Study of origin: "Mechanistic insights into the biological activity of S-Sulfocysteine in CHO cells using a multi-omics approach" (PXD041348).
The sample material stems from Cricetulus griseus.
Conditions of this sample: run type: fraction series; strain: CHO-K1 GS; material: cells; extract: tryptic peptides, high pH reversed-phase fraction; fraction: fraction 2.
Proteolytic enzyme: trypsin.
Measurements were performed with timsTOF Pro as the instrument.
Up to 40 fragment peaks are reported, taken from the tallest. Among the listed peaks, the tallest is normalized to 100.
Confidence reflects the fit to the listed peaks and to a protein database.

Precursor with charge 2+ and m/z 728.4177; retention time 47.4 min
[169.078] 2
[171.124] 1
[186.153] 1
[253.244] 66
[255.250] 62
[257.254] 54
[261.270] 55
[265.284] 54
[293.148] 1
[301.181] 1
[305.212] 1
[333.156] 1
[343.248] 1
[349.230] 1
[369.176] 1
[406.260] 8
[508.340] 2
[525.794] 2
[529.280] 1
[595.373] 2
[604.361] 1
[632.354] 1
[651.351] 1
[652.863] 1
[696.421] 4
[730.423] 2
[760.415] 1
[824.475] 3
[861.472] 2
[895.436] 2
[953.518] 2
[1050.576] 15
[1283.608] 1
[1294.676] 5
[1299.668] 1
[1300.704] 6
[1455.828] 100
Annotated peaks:
508.34,y2 +GK[+304.2071]
595.37,y3 +S
696.42,y4 +T
824.48,y5 +Q
953.52,y6 +E
1050.58,y7 +P
525.79,y7^2
406.26,b1 +[+304.2071]-T
632.35,b3 +PE
760.42,b4 +Q
861.47,b5 +T
604.36,a3
1455.83,precursor
305.21,tag ion
Match: [+304.2071]-TPEQTSGK[+304.2071] (0.90)
Matched intensity: 31%
Cleavages seen: 6 of 7
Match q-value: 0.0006
Measured neutral mass: 1454.821 Da
Termini: one end was not made by the enzyme